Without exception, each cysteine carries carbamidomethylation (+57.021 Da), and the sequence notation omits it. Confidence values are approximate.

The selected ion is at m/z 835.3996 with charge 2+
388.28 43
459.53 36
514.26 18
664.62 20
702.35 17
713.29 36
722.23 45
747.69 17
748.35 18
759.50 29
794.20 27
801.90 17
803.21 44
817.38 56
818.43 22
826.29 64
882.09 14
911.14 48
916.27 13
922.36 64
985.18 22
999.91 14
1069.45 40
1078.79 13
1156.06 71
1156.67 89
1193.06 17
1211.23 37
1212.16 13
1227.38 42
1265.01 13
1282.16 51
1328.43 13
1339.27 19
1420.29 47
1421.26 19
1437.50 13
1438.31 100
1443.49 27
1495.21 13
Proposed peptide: LIDTASM[Oxidation]YGNEAGVGR
Conf.: 99%
Modified residues: oxidation on M7
Molecular formula: C69H112N20O26S
Theoretical neutral mass: 1668.7777 Da
Mass error: +4.1 ppm
Share of listed intensity explained: 57%
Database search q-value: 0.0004
Precursor neutral mass: 1668.785 Da
What each peak is:
m/z 388.28: y4
m/z 514.26: b5
m/z 664.62: y13^2+
m/z 702.35: y7
m/z 722.23: y14^2+
m/z 748.35: b7
m/z 759.50: y8
m/z 826.29: precursor-H2O^2+
m/z 911.14: b8
m/z 922.36: y9
m/z 1069.45: y10
m/z 1156.67: y11
m/z 1211.23: b11
m/z 1212.16: b11 isotope
m/z 1227.38: y12
m/z 1328.43: y13
m/z 1339.27: b13
m/z 1438.31: b14
m/z 1443.49: y14

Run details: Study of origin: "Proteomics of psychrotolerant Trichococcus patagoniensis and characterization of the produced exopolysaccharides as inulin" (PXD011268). The analysed material came from Trichococcus patagoniensis. Recorded for this sample: strain: DSM 18806T; material: cells; treatment: growth at 30 °C; extract: French press lysate, in-gel tryptic digest; fraction: gel slice c. Protease used: trypsin. Spectra were acquired by CID fragmentation; the instrument was LTQ Orbitrap. Low-resolution MS/MS; allow 0.5 m/z on fragment masses.